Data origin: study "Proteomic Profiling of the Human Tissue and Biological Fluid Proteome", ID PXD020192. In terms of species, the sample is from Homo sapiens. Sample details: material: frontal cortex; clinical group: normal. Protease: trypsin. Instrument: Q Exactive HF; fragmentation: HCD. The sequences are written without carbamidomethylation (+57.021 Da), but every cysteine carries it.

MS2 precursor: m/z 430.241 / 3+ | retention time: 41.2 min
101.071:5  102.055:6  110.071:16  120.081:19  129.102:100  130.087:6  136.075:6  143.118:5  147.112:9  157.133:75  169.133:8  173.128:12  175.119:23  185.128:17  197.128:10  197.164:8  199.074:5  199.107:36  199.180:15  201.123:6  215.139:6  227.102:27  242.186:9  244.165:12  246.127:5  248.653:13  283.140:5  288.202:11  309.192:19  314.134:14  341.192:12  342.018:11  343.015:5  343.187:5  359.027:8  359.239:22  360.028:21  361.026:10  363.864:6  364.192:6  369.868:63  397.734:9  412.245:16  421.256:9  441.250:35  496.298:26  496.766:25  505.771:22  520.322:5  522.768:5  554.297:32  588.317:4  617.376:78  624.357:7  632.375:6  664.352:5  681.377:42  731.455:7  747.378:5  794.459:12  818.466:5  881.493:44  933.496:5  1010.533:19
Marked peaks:
- 147.112: y1
- 632.375: y5
- 731.455: y6
- 818.466: y7
- 933.496: y8
- 588.317: y10++
- 129.102: y1-H2O
- 130.087: y1-NH3
- 522.768: y9-H2O++
- 199.180: a2
- 102.055: Imm-E
Likeliest peptide: LLEDSVSRLEK (confidence 0.90)
Mods: none
Elemental formula: C55H97N15O20
Intensity explained: 15%
Bond coverage: 6 of 10
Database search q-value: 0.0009
Taxon: Homo sapiens
Precursor neutral mass: 1287.701 Da
Order not fixed by the main ion series: L2-E3, S7-E10